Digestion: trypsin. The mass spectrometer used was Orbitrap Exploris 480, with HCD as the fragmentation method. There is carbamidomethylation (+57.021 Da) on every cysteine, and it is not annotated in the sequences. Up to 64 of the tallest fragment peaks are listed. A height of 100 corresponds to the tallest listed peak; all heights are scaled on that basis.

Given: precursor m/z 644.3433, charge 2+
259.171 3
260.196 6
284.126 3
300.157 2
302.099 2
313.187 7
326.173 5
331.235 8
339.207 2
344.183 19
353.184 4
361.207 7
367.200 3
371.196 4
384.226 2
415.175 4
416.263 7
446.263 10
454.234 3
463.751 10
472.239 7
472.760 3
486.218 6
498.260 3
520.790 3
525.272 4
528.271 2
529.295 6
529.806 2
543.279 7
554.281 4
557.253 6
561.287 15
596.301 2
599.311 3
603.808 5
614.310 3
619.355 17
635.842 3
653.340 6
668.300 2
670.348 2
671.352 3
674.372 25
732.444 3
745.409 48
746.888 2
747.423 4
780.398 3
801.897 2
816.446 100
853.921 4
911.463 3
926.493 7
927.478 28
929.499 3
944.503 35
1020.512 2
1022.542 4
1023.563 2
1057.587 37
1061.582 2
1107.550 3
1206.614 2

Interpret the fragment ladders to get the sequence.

The precursor's neutral mass is 1286.672 Da, given m/z 644.3433 and charge 2+.

y ions in order from the C-terminus, measured from water plus a proton (19.018):
y2 260.196: +241.178 = tentatively K + L/I, order unknown
y3 331.235: +71.039 = A
y4 446.263: +115.028 = D
y5 561.287: +115.024 = D
y6 674.372: +113.085 = L/I
y7 745.409: +71.037 = A
y8 816.446: +71.037 = A
y9 944.503: +128.057 = Q
y10 1057.587: +113.084 = L/I
The whole peptide (MH+) lies 230.09 above the last y ion, matching tentatively E + T, or M + V, order unknown

b-ion ladder, read starting at the N-terminus, from a single proton (1.007):
b 344.183: +343.176 = a gap, not read here
b 472.239: +128.056 = Q
b 543.279: +71.040 = A
b 614.310: +71.031 = A

Sequence with mass gaps: [gap 230.09]LQAALDDA[gap 241.178]. I and L are not distinguished.

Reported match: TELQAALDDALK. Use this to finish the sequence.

230.09: TE, 230.090 by calculation
241.178: LK, 241.179 by calculation
The peptide's calculated mass is 1286.672 Da.

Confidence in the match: high, 99%
Peak assignments:
mz,ion
260.196,y2
331.235,y3
446.263,y4
561.287,y5
674.372,y6
745.409,y7
816.446,y8
944.503,y9
472.760,y9++
1057.587,y10
529.295,y10++
344.183,b3
472.239,b4
543.279,b5
614.310,b6
926.493,y9-H2O
927.478,y9-NH3
463.751,y9-H2O++
520.790,y10-NH3++
326.173,b3-H2O
454.234,b4-H2O
525.272,b5-H2O
596.301,b6-H2O
300.157,internal ALD
302.099,internal DDA
313.187,internal LQA
384.226,internal LQAA